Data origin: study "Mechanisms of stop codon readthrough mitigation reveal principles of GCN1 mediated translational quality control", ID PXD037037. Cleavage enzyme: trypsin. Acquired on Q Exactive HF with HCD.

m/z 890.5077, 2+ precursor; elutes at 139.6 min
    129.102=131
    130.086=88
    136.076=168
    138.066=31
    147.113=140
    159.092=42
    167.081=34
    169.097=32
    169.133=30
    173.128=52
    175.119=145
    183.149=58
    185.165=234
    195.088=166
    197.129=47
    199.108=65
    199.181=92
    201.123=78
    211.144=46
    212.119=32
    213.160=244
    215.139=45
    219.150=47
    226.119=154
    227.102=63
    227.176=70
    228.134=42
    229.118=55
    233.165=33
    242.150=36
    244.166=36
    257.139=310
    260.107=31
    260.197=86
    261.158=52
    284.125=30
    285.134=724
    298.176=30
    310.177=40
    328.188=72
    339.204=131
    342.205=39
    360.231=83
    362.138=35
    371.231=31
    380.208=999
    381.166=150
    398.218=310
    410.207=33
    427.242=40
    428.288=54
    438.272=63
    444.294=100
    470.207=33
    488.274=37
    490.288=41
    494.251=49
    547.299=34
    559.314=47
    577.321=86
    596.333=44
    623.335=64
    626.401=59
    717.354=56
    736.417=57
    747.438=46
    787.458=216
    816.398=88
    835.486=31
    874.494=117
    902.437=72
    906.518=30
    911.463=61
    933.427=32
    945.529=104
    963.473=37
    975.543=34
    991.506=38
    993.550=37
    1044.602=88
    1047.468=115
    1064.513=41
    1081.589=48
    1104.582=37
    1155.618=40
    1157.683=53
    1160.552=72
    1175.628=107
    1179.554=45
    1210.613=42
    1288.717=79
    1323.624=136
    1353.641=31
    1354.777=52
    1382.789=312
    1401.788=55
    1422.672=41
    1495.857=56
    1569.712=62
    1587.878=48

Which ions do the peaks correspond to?
y1 +K at 147.113, y2 +L at 260.197, y4 +TE at 490.288, y5 +S at 577.321, y7 +PI at 787.458, y8 +S at 874.494, y9 +A at 945.529, y10 +V at 1044.602, y11 +I at 1157.683, y13 +PQ at 1382.789, y14 +L at 1495.857, b2 +HF at 285.134, b3 +L at 398.218, b5 +PQ at 623.335, b6 +I at 736.417, b7 +V at 835.486, b8 +A at 906.518, b9 +S at 993.550, y1-18 at 129.102, y1-17 at 130.086, y3-18 at 371.231, y5-18 at 559.314, b3-18 at 380.208, b9-18 at 975.543, b9-18^2 at 488.274, a2 at 257.139, int(IS-28) at 173.128, int(LP-28) at 183.149, int(IV-28) at 185.165, int(IS) at 201.123, int(LP) at 211.144, int(IV) at 213.160, int(PQ) at 226.119, int(FL-28) at 233.165, int(QI) at 242.150, int(FL) at 261.158, int(SPI) at 298.176, int(LPQ) at 339.204, int(PQIV) at 438.272

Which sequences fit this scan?
HFLPQIVASPISTELK
P(correct): 0.99

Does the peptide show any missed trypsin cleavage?
Missed cleavages: none.

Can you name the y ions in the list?
y1, y2, y4, y5, y7, y8, y9, y10, y11, y13 and y14.